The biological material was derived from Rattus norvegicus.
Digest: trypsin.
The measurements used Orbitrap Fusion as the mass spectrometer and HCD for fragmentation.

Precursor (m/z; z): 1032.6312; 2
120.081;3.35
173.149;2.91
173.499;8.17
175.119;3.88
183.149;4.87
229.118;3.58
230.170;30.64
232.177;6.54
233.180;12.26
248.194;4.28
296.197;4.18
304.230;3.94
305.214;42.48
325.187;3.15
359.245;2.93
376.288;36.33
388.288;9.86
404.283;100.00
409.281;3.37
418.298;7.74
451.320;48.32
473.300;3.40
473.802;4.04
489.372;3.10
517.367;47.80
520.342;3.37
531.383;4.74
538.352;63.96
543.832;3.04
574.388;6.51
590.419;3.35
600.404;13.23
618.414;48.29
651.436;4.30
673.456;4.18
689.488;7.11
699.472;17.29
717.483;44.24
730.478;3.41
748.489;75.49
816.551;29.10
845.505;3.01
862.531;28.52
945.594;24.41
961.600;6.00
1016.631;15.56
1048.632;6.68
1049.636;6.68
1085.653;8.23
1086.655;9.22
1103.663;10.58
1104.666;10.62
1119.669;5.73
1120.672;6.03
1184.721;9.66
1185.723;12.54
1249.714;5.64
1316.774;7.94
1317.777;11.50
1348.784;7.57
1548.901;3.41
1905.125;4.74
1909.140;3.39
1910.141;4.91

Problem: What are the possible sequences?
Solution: (+304.21)-VLTVVEASVNPISK(+304.21)
Certainty: almost certain, 99%

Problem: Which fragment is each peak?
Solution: 451.320 -> y1 +K(+304.21), 538.352 -> y2 +S, 651.436 -> y3 +I, 748.489 -> y4 +P, 862.531 -> y5 +N, 961.600 -> y6 +V, 1048.632 -> y7 +S, 1119.669 -> y8 +A, 404.283 -> b1 +(+304.21)-V, 517.367 -> b2 +L, 618.414 -> b3 +T, 717.483 -> b4 +V, 816.551 -> b5 +V, 945.594 -> b6 +E, 1016.631 -> b7 +A, 1103.663 -> b8 +S, 1316.774 -> b10 +VN, 520.342 -> y2-H2O, 730.478 -> y4-H2O, 845.505 -> y5-NH3, 600.404 -> b3-H2O, 699.472 -> b4-H2O, 1085.653 -> b8-H2O, 1184.721 -> b9-H2O, 376.288 -> a1, 489.372 -> a2, 590.419 -> a3, 689.488 -> a4, 229.118 -> internal VE, 325.187 -> internal NPI, 305.214 -> cleaved tag, 1049.636 -> y7 iso1, 1086.655 -> b8-H2O iso1, 1104.666 -> b8 iso1, 1120.672 -> y8 iso1, 1185.723 -> b9-H2O iso1, 1317.777 -> b10 iso1

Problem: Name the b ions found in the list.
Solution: b1, b2, b3, b4, b5, b6, b7, b8 and b10.

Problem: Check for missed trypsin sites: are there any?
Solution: Zero missed sites.